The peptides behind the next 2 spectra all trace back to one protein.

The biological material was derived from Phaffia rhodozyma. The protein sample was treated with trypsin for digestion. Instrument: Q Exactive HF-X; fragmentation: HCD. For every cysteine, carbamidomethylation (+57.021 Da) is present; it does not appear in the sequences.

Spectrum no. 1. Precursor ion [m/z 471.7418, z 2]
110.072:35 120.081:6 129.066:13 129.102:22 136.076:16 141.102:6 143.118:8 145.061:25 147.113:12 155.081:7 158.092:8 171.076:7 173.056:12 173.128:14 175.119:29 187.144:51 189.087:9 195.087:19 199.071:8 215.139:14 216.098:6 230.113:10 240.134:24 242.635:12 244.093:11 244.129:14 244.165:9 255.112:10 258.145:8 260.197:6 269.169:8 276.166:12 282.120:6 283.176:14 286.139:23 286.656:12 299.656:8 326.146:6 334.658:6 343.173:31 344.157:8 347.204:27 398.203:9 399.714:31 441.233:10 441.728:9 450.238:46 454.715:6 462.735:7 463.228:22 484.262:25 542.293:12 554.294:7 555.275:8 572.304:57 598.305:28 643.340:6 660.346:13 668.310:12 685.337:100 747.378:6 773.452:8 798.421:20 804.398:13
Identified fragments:
ion	m/z
y1	175.119
y2	276.166
y3	347.204
y4	484.262
y4^2+	242.635
y5	598.305
y5^2+	299.656
y6	685.337
y6^2+	343.173
y7	798.421
y7^2+	399.714
b1	145.061
b2	258.145
y1-NH3	158.092
y6-NH3	668.310
y6-NH3^2+	334.658
b2-H2O	240.134
precursor-H2O^2+	462.735
precursor-NH3^2+	463.228
imm. H	110.072
Candidate: (+43.01)-TLSNHATR, probability 90%

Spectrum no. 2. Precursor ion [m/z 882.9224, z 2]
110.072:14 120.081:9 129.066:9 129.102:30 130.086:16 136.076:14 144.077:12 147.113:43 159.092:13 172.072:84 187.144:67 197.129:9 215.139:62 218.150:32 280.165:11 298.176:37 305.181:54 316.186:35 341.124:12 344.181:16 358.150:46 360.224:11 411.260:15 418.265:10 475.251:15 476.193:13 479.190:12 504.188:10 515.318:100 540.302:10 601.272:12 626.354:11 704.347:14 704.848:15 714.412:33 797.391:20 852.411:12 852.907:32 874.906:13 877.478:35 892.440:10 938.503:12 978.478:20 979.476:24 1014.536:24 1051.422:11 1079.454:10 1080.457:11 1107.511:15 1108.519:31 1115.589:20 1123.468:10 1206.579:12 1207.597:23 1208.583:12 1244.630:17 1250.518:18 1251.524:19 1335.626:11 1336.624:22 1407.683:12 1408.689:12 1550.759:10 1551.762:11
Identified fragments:
ion	m/z
y1	147.113
y2	218.150
y3	305.181
y4	418.265
y5	515.318
y7	714.412
y8	877.478
y9	1014.536
y10	1115.589
y11	1244.630
y12	1407.683
y12^2+	704.347
y13^2+	797.391
b1	172.072
b2	358.150
b7	1051.422
b9	1250.518
y1-H2O	129.102
y1-NH3	130.086
y6-NH3	626.354
b2-NH3	341.124
b3-NH3	504.188
a1	144.077
PLS-H2O internal	280.165
PLS internal	298.176
WYE internal	479.190
imm. H	110.072
imm. Y	136.076
imm. W	159.092
y12^2+ isotope	704.848
b9 isotope	1251.524
y12 isotope	1408.689
Candidate: (+43.01)-QWYETHYAQPLSAK, probability 90%

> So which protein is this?
40S ribosomal protein S8 (A0A0F7SIM7).

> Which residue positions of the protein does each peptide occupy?
QWYETHYAQPLSAK (111-124), TLSNHATR (136-143).

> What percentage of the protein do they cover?
Coverage = 22/209 residues = 11%.